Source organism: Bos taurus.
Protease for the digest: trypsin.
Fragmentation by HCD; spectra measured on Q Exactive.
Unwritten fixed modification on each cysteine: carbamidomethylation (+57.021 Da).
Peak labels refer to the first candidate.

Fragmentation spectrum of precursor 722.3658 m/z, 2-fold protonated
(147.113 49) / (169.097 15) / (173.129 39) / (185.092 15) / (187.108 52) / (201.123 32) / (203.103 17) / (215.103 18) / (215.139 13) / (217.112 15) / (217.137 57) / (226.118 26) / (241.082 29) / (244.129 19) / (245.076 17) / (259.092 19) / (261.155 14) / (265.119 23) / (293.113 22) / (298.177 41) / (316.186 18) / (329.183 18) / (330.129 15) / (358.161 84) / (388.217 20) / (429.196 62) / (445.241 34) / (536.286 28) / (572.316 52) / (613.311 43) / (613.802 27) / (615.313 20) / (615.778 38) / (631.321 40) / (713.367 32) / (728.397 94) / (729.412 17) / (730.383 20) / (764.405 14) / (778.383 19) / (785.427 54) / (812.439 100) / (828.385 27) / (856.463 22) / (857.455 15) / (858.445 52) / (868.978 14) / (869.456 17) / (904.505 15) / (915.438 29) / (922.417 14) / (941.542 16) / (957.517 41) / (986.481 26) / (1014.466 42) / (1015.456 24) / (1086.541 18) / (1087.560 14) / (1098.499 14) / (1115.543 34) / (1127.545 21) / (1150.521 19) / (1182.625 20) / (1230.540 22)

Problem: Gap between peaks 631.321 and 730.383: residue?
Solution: Difference 99.062, in line with valine (V) (residue mass 99.068).

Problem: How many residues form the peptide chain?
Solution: A total of 14 residues.

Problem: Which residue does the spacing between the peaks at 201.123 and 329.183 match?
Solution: Gap 128.060: glutamine (Q), residue mass 128.059.

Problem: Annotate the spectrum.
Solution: y1 at 147.113 | y4 at 388.217 | y5 at 445.241 | y6 at 631.321 | y7 at 730.383 | y9 at 858.445 | y11 at 1115.543 | b2 at 201.123 | b3 at 329.183 | y2-NH3 at 187.108 | y6-H2O at 613.311 | a2 at 173.129 | parent-H2O^2 at 713.367

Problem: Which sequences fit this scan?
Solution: SLQQEGAVWGPSGK
How sure: 99%

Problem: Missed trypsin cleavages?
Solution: The peptide contains none.

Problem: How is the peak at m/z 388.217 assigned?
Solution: m/z 388.217: y4, the last 4 residues (PSGK), charge 1+.

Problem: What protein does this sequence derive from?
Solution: Junctional cadherin 5-associated protein (JCAD, A2VE02), residues 462 to 475.